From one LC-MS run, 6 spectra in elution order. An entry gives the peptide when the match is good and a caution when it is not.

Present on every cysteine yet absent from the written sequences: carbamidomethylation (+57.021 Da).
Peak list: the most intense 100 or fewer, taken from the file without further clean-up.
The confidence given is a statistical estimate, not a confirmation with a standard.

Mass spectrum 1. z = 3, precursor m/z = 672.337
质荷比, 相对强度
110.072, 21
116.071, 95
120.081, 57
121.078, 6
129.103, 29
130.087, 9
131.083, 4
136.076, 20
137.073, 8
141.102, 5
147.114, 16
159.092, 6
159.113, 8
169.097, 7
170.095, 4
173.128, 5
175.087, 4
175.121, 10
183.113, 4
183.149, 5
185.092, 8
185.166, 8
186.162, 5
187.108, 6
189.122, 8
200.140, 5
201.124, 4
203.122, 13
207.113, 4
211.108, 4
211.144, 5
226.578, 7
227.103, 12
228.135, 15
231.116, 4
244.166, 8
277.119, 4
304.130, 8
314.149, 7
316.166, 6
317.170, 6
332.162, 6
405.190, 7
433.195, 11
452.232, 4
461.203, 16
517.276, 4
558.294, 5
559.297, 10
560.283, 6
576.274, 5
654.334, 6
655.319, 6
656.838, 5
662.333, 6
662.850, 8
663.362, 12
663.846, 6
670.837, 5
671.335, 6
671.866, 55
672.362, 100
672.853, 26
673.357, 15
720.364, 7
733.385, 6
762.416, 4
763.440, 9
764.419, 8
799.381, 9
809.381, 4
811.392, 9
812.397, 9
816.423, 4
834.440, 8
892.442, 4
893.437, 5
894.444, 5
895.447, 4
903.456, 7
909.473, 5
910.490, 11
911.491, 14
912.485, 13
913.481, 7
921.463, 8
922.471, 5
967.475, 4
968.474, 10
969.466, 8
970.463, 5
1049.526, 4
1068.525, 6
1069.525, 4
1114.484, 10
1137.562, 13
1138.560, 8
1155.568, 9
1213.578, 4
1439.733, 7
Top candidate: LNYSLTHTTATHVPSFEP
Probability: 0.90
Alternatives: none found
Modifications: none | Chemical formula: C91H135N23O29 | Calculated monoisotopic mass: 2013.9796 Da | Explained intensity: 28% | Protein: Phytyl ester synthase 1, chloroplastic (PES1, Q9ZVN2) | Residues: 687-704
Fragment matches:
110.072 → imm. H
116.071 → y_1+
120.081 → imm. F
136.076 → imm. Y
200.140 → a_2+
211.108 → b_2-NH3+
227.103 → y_2-H2O+
228.135 → b_2+
314.149 → PSF-H2O internal
332.162 → PSF internal
461.203 → b_4-NH3+
576.274 → y_5+
662.333 → y_12++
720.364 → b_13++
812.397 → y_7+
894.444 → y_16++
1439.733 → b_13+

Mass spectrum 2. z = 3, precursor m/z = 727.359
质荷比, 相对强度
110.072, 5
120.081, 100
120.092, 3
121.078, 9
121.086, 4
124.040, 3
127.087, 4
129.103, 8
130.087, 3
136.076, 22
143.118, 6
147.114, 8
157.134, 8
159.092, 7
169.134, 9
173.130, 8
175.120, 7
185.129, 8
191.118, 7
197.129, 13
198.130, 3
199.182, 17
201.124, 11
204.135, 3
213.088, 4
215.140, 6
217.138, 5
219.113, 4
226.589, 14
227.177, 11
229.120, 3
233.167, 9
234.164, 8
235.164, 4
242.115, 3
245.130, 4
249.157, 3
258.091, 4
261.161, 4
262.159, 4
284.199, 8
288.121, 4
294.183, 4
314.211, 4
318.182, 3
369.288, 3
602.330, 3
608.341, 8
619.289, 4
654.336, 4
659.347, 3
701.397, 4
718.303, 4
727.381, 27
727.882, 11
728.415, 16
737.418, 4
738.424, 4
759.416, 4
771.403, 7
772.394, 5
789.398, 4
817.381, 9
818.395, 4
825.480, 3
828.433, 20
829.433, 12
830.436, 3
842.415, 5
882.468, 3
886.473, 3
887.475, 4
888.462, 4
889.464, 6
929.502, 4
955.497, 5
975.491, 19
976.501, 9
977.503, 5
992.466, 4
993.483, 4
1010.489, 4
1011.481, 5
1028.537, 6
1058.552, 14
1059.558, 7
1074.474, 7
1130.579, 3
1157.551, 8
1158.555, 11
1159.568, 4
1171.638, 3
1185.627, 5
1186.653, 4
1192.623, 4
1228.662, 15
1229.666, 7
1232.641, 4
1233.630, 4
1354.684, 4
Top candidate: FAGDAAGGAVMGSIFGYGSGLFK
Probability: 0.99
Alternatives: none found
Modifications: none | Chemical formula: C100H146N24O29S | Calculated monoisotopic mass: 2179.0408 Da | Explained intensity: 37% | Protein: Chloroplastic import inner membrane translocase subunit TIM22-2 (TIM22-2, Q94EH2) | Residues: 51-73
Fragment matches:
120.081 → imm. F
121.086 → imm. F 13C
129.103 → y_1-H2O+
130.087 → y_1-NH3+
136.076 → imm. Y
147.114 → y_1+
191.118 → a_2+
204.135 → y_3++
219.113 → b_2+
294.183 → y_2+
318.182 → IFG internal
608.341 → y_6+
718.303 → b_9+
771.403 → y_7+
817.381 → b_10+
828.433 → y_8+
829.433 → y_8+ 13C
830.436 → y_8+ 13C2
975.491 → y_9+
976.501 → y_9+ 13C
977.503 → y_9+ 13C2
1074.474 → b_13-H2O+
1232.641 → y_12+

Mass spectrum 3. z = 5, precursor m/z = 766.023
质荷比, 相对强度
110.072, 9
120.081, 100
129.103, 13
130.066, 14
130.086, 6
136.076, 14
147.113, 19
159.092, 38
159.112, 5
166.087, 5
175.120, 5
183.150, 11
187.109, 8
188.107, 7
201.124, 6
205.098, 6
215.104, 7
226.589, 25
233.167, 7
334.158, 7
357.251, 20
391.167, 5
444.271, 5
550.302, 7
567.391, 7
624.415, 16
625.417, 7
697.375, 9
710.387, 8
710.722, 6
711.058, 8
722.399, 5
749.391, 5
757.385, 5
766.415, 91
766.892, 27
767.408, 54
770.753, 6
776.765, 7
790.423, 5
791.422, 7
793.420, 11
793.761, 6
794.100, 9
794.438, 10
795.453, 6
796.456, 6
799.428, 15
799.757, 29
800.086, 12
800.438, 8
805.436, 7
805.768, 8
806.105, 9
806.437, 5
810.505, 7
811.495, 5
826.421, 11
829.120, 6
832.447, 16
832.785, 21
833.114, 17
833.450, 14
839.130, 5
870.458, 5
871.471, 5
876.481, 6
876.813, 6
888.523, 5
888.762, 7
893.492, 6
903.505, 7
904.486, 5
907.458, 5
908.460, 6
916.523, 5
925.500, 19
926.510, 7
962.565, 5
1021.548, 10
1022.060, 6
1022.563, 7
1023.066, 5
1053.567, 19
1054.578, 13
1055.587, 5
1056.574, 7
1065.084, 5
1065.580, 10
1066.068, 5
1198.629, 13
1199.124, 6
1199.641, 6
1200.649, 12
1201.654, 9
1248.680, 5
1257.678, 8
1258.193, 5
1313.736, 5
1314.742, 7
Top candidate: WAVDHYIRPGDAVVLLHVSPTSVLFGADWGPLPLK
Probability: 0.90
Alternatives: none found
Modifications: none | Chemical formula: C182H273N45O46 | Calculated monoisotopic mass: 3825.0406 Da | Explained intensity: 44%
Fragment matches:
110.072 → imm. H
120.081 → imm. F
129.103 → y_1-H2O+
130.086 → y_1-NH3+
136.076 → imm. Y
147.113 → y_1+
159.092 → imm. W
159.112 → VS-CO internal
187.109 → VS internal
205.098 → FG internal
215.104 → VD internal
357.251 → y_3+
391.167 → FGAD internal
567.391 → y_5+
624.415 → y_6+
625.417 → y_6+ 13C
710.387 → b_19+++
710.722 → b_19+++ 13C
711.058 → b_19+++ 13C2
790.423 → b_14++
805.436 → b_22+++
805.768 → b_22+++ 13C
806.105 → b_22+++ 13C2
806.437 → b_22+++ 13C3
810.505 → y_7+
903.505 → b_16++
925.500 → y_8+
926.510 → y_8+ 13C
1021.548 → b_18++
1053.567 → y_10+
1054.578 → y_10+ 13C
1055.587 → y_10+ 13C2
1056.574 → b_19-NH3++
1065.084 → b_19++
1065.580 → b_19++ 13C
1198.629 → b_22-H2O++
1199.124 → b_22-H2O++ 13C
1200.649 → y_11+
1201.654 → y_11+ 13C
1248.680 → b_23-NH3++
1313.736 → y_12+
1314.742 → y_12+ 13C

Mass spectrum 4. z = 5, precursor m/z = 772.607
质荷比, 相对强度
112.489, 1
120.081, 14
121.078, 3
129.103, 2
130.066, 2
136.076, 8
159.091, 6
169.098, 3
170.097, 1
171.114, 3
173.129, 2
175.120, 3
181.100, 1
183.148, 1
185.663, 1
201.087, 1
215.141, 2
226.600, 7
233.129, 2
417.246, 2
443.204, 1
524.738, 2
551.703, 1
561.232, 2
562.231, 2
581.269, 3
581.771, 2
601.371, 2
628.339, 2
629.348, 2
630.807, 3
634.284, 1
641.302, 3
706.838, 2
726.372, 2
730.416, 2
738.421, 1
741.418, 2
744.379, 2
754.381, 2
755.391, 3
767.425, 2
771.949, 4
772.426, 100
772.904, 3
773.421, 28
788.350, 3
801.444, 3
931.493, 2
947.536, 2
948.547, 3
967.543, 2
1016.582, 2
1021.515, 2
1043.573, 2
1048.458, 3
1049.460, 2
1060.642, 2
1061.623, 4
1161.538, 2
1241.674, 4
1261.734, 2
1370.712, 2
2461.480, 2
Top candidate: RPASNM(+15.99)DPYIVTSLLAETTLLWEPTLEAEALAAQK
Probability: 0.90
Alternatives: none found
Modifications: oxidation on M6 | Chemical formula: C172H276N42O56S | Calculated monoisotopic mass: 3857.9761 Da | Explained intensity: 19%
Fragment matches:
129.103 → y_1-H2O+
136.076 → imm. Y
159.091 → imm. W
417.246 → y_4+
443.204 → b_8++
524.738 → b_9++
581.269 → b_10++
581.771 → b_10++ 13C
601.371 → y_6+
630.807 → b_11++
730.416 → y_7+
788.350 → b_7+
801.444 → y_8+
1043.573 → y_10+
1048.458 → b_9+
1049.460 → b_9+ 13C
1161.538 → b_10+
1241.674 → y_12+
1370.712 → y_13+

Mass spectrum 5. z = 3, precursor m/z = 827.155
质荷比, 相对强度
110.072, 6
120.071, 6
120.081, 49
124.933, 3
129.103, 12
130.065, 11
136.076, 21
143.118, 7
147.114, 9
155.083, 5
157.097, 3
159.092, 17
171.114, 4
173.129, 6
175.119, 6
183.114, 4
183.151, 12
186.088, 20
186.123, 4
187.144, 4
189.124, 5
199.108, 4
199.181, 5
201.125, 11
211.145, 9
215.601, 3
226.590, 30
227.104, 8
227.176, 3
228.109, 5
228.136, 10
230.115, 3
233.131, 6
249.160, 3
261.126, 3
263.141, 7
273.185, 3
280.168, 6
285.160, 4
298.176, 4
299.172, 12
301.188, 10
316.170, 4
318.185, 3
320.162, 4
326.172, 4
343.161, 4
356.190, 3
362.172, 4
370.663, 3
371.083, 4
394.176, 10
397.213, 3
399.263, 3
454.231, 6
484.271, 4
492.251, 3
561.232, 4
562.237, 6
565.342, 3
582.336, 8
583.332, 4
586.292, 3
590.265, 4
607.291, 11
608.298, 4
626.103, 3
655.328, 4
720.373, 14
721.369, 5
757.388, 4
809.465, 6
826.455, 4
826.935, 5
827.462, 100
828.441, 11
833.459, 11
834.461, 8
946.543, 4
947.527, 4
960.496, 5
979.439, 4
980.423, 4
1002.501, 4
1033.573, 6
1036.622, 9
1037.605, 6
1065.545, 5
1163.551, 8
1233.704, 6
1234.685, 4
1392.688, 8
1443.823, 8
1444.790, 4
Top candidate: ANILGINLNIPLSLSLLLNVCSK
Probability: 0.50
Alternatives: ANILGINLNLPISLSLLLNVCSK 0.50
Fragment matches (top candidate):
129.103 → y_1-H2O+
147.114 → y_1+
186.088 → b_2+
280.168 → PLS-H2O internal
298.176 → PLS internal
299.172 → b_3+
394.176 → y_3+
565.342 → b_6-NH3+
590.265 → y_5-NH3+
607.291 → y_5+
608.298 → y_5+ 13C
720.373 → y_6+
833.459 → y_7+
834.461 → y_7+ 13C
946.543 → y_8+
1033.573 → y_9+
1036.622 → b_10+
1233.704 → y_11+
1443.823 → y_13+

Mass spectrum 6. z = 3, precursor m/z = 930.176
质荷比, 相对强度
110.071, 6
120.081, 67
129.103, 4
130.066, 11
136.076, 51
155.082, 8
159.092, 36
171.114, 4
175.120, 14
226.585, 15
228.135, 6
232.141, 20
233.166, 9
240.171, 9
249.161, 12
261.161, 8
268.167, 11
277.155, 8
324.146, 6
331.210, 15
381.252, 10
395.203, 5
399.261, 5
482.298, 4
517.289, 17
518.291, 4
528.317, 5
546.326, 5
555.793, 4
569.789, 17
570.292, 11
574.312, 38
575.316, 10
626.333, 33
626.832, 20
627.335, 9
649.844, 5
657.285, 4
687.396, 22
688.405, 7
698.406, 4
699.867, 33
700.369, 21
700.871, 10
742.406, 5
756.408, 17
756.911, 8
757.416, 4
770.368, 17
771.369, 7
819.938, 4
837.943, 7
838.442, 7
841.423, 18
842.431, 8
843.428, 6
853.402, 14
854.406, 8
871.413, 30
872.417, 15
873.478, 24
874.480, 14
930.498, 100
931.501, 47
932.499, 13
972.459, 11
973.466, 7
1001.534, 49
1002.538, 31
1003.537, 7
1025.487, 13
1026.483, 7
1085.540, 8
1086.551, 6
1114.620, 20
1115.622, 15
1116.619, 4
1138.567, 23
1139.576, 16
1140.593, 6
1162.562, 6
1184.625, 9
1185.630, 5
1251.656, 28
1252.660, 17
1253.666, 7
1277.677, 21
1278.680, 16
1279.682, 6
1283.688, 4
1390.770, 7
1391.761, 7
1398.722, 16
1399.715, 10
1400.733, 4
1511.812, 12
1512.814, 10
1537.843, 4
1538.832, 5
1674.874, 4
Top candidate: HWGEFITPGILFLYIAGWIGWVGR
Probability: 0.99
Alternatives: none found
Modifications: none | Chemical formula: C140H194N32O29 | Calculated monoisotopic mass: 2787.4689 Da | Explained intensity: 75%
Fragment matches:
110.071 → imm. H
120.081 → imm. F
136.076 → imm. Y
155.082 → PG internal
159.092 → imm. W
171.114 → GI internal
175.120 → y_1+
232.141 → y_2+
233.166 → FI-CO internal
249.161 → LY-CO internal
261.161 → FI internal
268.167 → PGI internal
277.155 → LY internal
324.146 → b_2+
331.210 → y_3+
381.252 → PGIL internal
517.289 → y_4+
518.291 → y_4+ 13C
528.317 → PGILF internal
569.789 → b_10++
570.292 → b_10++ 13C
574.312 → y_5+
575.316 → y_5+ 13C
626.333 → b_11++
626.832 → b_11++ 13C
627.335 → b_11++ 13C2
657.285 → b_5+
687.396 → y_6+
688.405 → y_6+ 13C
699.867 → b_12++
700.369 → b_12++ 13C
700.871 → b_12++ 13C2
756.408 → b_13++
756.911 → b_13++ 13C
757.416 → b_13++ 13C2
770.368 → b_6+
771.369 → b_6+ 13C
837.943 → b_14++
838.442 → b_14++ 13C
853.402 → b_7-H2O+
854.406 → b_7-H2O+ 13C
871.413 → b_7+
872.417 → b_7+ 13C
873.478 → y_7+
874.480 → y_7+ 13C
1001.534 → y_9+
1002.538 → y_9+ 13C
1003.537 → y_9+ 13C2
1025.487 → b_9+
1026.483 → b_9+ 13C
1114.620 → y_10+
1115.622 → y_10+ 13C
1116.619 → y_10+ 13C2
1138.567 → b_10+
1139.576 → b_10+ 13C
1251.656 → b_11+
1252.660 → b_11+ 13C
1253.666 → b_11+ 13C2
1277.677 → y_11+
1278.680 → y_11+ 13C
1279.682 → y_11+ 13C2
1390.770 → y_12+
1398.722 → b_12+
1399.715 → b_12+ 13C
1511.812 → b_13+
1512.814 → b_13+ 13C
1537.843 → y_13+
1674.874 → b_14+

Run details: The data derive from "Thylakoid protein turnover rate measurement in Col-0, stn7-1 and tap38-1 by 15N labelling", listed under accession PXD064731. The sample was taken from Arabidopsis thaliana. Sample details: strain: Col-0; genotype: wild type; treatment: 15N metabolic labelling. The proteins underwent trypsin digestion. The spectra come from Orbitrap Exploris 240, and fragmentation was by HCD.